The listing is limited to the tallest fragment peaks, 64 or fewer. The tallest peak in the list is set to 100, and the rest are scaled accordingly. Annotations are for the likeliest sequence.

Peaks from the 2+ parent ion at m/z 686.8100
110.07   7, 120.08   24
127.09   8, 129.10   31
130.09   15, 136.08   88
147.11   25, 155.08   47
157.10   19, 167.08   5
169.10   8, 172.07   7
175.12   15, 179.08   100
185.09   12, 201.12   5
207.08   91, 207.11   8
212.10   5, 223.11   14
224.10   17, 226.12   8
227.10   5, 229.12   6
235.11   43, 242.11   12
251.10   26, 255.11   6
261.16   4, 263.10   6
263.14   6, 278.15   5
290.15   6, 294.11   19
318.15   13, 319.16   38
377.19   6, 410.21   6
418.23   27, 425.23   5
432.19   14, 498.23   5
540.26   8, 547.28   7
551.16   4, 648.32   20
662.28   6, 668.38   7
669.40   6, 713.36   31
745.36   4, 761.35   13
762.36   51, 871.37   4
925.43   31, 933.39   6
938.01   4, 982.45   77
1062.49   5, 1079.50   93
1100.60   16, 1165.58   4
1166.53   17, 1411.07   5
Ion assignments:
| m/z | ion |
|---|---|
| 147.11 | y1 |
| 319.16 | y3 |
| 418.23 | y4 |
| 547.28 | y5 |
| 648.32 | y6 |
| 762.36 | y7 |
| 925.43 | y8 |
| 982.45 | y9 |
| 1079.50 | y10 |
| 540.26 | y10(2+) |
| 1166.53 | y11 |
| 207.08 | b1 |
| 294.11 | b2 |
| 129.10 | y1-18 |
| 130.09 | y1-17 |
| 1062.49 | y10-17 |
| 179.08 | a1 |
| 127.09 | internal PG-28 |
| 155.08 | internal PG |
| 157.10 | internal VG |
| 167.08 | internal SP-18 |
| 185.09 | internal SP |
| 201.12 | internal EV-28 |
| 224.10 | internal SPG-18 |
| 229.12 | internal EV |
| 242.11 | internal SPG |
| 318.15 | internal PGY |
| 432.19 | internal PGYN |
| 662.28 | internal PGYNTE |
| 136.08 | Y immonium |
What it could be:
1. (+43.01)-YSPGYNTEVGDK - 0.90
Calculated monoisotopic mass: 1371.5943 Da
Mass error: +8.1 ppm
Protein: NADH dehydrogenase [ubiquinone] 1 alpha subcomplex subunit 10, mitochondrial (NDUFA10, O95299)
Protein positions: 339-350
Species: Homo sapiens
Precursor neutral mass: 1371.605 Da

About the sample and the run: The sample was prepared from Homo sapiens. Recorded for this sample: strain: HEK293T; material: cells; method: Q Exactive, data-dependent MS/MS. The peptides come from proteins digested with trypsin. Ions fragmented via HCD.